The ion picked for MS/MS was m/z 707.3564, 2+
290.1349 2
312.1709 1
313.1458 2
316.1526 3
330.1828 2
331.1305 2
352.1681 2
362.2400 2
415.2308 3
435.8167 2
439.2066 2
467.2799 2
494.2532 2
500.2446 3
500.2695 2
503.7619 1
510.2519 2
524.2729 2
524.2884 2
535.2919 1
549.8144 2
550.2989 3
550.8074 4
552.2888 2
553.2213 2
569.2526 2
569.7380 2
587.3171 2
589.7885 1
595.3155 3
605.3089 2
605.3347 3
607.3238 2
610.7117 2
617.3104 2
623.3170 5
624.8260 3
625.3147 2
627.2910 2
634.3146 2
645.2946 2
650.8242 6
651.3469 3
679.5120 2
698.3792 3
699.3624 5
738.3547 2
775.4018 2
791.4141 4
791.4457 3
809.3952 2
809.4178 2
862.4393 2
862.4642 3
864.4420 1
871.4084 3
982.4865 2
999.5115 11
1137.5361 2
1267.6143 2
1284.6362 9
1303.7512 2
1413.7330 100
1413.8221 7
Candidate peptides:
  ISDVHAWENSKK [firm]
PTMs: none
Elemental formula: C62H96N18O20
Calculated mass: 1412.7048 Da
Precursor error: -4.7 ppm
Matched intensity: 21%
Cleavages seen: 8 of 11
From protein: Remorin (DBP, O80837)
Protein's organism: Arabidopsis thaliana
Stretches of unproven order: S2-D3, E8-N9, S10-K11
Fragment ions:
999.51 → y8
650.82 → y11²⁺
623.32 → b6
791.41 → y6
605.33 → y5
316.15 → b3
500.24 → y8²⁺
524.29 → a5
552.29 → b5
362.24 → y3
625.31 → b11-H2O²⁺
587.32 → y5-H2O
605.31 → b6-H2O
982.49 → y8-NH3
634.31 → b11²⁺
1267.61 → b11
809.40 → b7
862.44 → y7

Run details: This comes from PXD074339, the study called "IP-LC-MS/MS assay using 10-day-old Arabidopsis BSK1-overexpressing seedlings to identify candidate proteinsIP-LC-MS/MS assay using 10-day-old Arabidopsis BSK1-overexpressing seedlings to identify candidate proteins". Sample organism: Arabidopsis thaliana. Sample details: material: seedlings; time: 10 days; extract: anti-GFP immunoprecipitation. The digesting enzyme was trypsin. Fragment spectra were generated by CID and measured on timsTOF Pro.